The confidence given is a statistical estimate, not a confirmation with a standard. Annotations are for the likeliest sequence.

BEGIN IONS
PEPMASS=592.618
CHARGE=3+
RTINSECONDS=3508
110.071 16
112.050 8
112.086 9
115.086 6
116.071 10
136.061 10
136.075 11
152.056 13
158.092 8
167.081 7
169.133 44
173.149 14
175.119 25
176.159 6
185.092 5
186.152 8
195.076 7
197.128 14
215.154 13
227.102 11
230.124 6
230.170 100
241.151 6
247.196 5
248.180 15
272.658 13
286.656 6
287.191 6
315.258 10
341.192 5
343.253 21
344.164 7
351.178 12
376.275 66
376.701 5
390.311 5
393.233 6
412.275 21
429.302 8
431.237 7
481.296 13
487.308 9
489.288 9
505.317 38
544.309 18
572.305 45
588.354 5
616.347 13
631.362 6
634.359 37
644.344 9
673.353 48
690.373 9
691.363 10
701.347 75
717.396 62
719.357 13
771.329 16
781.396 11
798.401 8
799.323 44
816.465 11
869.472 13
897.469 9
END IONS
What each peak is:
- y1, 376.275
- y2, 505.317
- y3, 634.359
- y4, 781.396
- b1, 343.253
- b4, 799.323
- y2-18, 487.308
- y3-18, 616.347
- y4-64, 717.396
- y5-64, 816.465
- b2-98, 412.275
- b3-98, 572.305
- b4-98, 701.347
- b5-98, 798.401
- b6-98, 897.469
- a1, 315.258
- a4, 771.329
- internal PVM(ox), 344.164
- tag ion, 230.170
Candidate: (tmt)-LS(ph)C(cam)EPVM(ox)EEK(tmt)
Certainty: 0.99
PTMs: a TMT 6/10/11-plex tag on the N-terminus, phosphorylation on S2, carbamidomethylation on C3, oxidation on M7 and a TMT 6/10/11-plex tag on K10
Formula: C66[13C]8H125N14[15N]2O27PS2
Calculated mass: 1774.8288 Da
Backbone bonds with an ion: 6 of 9
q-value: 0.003
Source protein: Cdc42 effector protein 3 (CDC42EP3, Q9UKI2)
Location: 143-152
Organism: Homo sapiens
Precursor neutral mass: 1774.832 Da
Order not fixed by the main ion series: S2-E4, P5-V6

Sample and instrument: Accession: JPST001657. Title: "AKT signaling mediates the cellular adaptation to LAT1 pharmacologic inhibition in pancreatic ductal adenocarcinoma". The sample is from Homo sapiens. The digestion used trypsin. Measurements were performed with Q Exactive as the instrument.